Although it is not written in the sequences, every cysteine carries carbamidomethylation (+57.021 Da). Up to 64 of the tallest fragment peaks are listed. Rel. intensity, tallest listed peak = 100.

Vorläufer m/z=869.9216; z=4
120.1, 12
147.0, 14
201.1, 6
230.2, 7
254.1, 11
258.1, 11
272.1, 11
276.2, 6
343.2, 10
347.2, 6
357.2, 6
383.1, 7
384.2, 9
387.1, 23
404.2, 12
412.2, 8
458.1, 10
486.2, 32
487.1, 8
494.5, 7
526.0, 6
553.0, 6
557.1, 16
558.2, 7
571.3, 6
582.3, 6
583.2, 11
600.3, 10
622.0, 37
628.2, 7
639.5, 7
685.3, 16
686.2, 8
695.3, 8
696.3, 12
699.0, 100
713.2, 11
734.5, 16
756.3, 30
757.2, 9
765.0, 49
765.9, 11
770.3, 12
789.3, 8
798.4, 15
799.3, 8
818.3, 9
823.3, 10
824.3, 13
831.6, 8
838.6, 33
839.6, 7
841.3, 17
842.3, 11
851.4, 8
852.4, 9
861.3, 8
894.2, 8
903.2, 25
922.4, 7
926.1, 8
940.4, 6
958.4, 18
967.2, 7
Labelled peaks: y1 +K (147.0), y2 +E (276.2), y3 +K (404.2), y6 +QEK (789.3), y14++ (765.0), y15++ +F (838.6), y16++ +E (903.2), y17++ +Q (967.2), b7 (600.3), b8 +I (713.2), b9 +Q (841.3), b10 +V (940.4), y2-H2O (258.1), y3-NH3 (387.1), b6-NH3 (526.0), b7-NH3 (583.2), b8-H2O (695.3), b8-NH3 (696.3), b9-H2O (823.3), b9-NH3 (824.3), imm(F) (120.1), b9 13C (842.3)
Top hit: QGGQGDGIQVNSQFQQEFPSLQAAGDQEKKEK [high, 90%]
Formula: C147H230N44O54 | Mass error: -0.9 ppm | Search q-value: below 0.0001 | From protein: Protein PRRC2C (Prrc2c, Q3TLH4) | Protein's organism: Mus musculus | Measured neutral mass: 3475.657 Da | Residues whose order the peaks leave open: Q1-G7, N11-Q15, P19-D26, Q27-K29

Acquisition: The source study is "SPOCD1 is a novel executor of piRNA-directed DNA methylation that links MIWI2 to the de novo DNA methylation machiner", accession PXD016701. The specimen is from Mus musculus. Sample details: material: foetal testis; time: embryonic day 16.5; genotype: Spocd1 HA-tagged (Spocd1HA/+); treatment: benzonase; extract: anti-HA immunoprecipitation. enzyme=trypsin. Instrument used: Orbitrap Fusion Lumos. Fragmentation used: HCD. Expect fragment mass errors of up to 0.5 m/z.